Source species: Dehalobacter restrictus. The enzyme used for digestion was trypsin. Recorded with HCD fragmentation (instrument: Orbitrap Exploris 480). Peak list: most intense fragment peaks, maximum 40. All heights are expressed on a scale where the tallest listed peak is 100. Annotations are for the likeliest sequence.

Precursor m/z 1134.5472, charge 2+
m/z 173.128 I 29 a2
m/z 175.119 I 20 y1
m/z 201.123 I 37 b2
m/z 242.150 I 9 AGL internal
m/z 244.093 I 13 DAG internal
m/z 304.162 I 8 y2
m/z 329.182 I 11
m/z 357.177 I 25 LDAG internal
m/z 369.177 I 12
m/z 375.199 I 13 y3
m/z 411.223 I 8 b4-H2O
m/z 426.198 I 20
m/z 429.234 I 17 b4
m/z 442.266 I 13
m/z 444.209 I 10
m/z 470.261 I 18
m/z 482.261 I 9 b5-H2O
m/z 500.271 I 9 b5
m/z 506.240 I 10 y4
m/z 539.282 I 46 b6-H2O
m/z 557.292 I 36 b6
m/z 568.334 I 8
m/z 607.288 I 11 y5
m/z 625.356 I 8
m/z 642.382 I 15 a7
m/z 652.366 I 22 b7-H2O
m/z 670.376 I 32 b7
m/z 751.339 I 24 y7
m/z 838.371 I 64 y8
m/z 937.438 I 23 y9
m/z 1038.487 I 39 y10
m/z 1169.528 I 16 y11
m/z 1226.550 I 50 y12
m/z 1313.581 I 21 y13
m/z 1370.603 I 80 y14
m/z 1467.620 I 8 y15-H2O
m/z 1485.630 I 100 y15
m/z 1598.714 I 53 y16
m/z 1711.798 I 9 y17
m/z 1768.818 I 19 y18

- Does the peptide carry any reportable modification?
  No reportable modification.

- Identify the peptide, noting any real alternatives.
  {"SLLDAGLIDGSGMTVSGSTMAER": "99%"}